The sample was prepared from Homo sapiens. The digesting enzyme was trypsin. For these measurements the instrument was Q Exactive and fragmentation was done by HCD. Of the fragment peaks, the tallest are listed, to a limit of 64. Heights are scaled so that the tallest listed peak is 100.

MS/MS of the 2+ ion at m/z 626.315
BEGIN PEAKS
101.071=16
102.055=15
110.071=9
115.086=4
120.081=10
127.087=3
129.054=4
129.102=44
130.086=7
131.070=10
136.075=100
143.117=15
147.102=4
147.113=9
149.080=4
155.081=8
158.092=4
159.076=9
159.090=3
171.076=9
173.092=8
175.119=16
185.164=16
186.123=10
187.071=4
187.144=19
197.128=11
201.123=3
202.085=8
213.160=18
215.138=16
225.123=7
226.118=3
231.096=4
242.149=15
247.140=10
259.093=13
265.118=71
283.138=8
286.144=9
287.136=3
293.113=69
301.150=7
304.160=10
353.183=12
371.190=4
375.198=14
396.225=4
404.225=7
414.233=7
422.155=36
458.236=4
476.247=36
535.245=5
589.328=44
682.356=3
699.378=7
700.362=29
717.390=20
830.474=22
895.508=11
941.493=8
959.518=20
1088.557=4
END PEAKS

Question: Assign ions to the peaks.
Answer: 147.11 y1, 717.39 y6, 830.47 y7, 959.52 y8, 1088.56 y9, 293.11 b2, 422.16 b3, 535.25 b4, 129.10 y1-H2O, 130.09 y1-NH3, 286.14 y5-H2O 2+, 699.38 y6-H2O, 700.36 y6-NH3, 265.12 a2, 231.10 EE-CO internal, 259.09 EE internal, 101.07 Imm-Q, 102.06 Imm-E, 136.08 Imm-Y

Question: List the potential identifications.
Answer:
  YEELKAQQDK [near certain]